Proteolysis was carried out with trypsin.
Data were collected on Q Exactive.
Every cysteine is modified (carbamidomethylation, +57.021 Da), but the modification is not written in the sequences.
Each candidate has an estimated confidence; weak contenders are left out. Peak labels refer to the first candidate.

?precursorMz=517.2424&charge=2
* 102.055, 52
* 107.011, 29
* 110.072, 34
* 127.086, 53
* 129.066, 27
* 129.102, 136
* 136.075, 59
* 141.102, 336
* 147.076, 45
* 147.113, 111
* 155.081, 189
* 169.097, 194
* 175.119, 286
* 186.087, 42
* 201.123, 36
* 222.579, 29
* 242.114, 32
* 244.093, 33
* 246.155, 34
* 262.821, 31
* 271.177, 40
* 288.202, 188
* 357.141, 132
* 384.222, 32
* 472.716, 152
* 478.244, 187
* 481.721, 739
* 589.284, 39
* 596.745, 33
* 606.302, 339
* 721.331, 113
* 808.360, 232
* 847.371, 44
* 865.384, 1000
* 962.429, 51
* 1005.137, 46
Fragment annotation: [(127.086, "int(PG-CO)"), (141.102, "a2"), (155.081, "int(PG)"), (169.097, "b2"), (175.119, "y1"), (242.114, "int(PGS)"), (244.093, "int(DQ)"), (246.155, "y2"), (357.141, "int(PGSD)"), (472.716, "y9-H2O++"), (478.244, "y4"), (481.721, "y9++"), (606.302, "y5"), (721.331, "y6"), (808.360, "y7"), (847.371, "y8-H2O"), (865.384, "y8"), (962.429, "y9")]
Candidates, best first:
#1 APGSDQMTAR (90%)
PTMs: none
Theoretical neutral mass: 1032.4658 Da
Intensity explained: 80%
Bonds covered: 8 of 9
Residues whose order the peaks leave open: M7-T8